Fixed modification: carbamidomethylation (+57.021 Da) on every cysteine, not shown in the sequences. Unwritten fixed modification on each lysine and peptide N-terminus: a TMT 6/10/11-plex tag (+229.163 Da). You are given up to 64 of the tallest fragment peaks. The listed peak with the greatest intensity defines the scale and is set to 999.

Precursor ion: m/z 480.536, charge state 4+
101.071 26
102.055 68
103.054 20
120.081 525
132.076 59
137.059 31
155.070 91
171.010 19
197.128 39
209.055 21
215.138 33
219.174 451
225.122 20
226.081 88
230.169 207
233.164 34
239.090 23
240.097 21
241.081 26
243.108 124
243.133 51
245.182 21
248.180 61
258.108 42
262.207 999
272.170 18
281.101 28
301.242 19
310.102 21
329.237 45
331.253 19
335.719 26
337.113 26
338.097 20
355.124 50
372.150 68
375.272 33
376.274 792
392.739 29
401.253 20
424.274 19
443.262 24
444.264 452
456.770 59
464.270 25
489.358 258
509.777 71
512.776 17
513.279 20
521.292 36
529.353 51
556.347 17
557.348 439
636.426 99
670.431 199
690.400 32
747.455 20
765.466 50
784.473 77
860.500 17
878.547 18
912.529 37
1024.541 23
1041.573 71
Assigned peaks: 376.27 [y_1 +K]; 489.36 [y_2 +L]; 245.18 [y_2^2+]; 636.43 [y_3 +F]; 765.47 [y_4 +E]; 878.55 [y_5 +I]; 329.24 [b_1 +V]; 444.26 [b_2 +D]; 557.35 [b_3 +L]; 670.43 [b_4 +L]; 784.47 [b_5 +N]; 912.53 [b_6 +Q]; 1041.57 [b_7 +E]; 747.46 [y_4-H2O]; 1024.54 [b_7-NH3]; 301.24 [a_1]; 529.35 [a_3]; 215.14 [int. EI-CO]; 225.12 [int. EI-H2O]; 240.10 [int. QE-H2O]; 243.11 [int. NQ]; 243.13 [int. EI]; 258.11 [int. QE]; 372.15 [int. NQE]; 101.07 [imm. Q]; 102.06 [imm. E]; 120.08 [imm. F]; 230.17 [cleaved tag]
Suggested sequence: VDLLNQEIEFLK, 0.99
Modifications: only the fixed ones | Elemental formula: C83[13C]8H149N17[15N]2O25 | Share of listed intensity explained: 60% | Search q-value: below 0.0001 | Protein's organism: Homo sapiens | Precursor neutral mass: 1918.115 Da | Order not fixed by the main ion series: none

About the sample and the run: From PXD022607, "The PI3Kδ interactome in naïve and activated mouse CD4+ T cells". The material is from Mus musculus. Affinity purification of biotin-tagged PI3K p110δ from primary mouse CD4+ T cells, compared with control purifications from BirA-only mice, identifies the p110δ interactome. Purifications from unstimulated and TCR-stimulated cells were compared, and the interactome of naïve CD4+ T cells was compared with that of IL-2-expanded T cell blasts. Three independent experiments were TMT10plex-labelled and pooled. The digest was prepared with trypsin. MS2 spectra: HCD, acquired on Q Exactive Plus.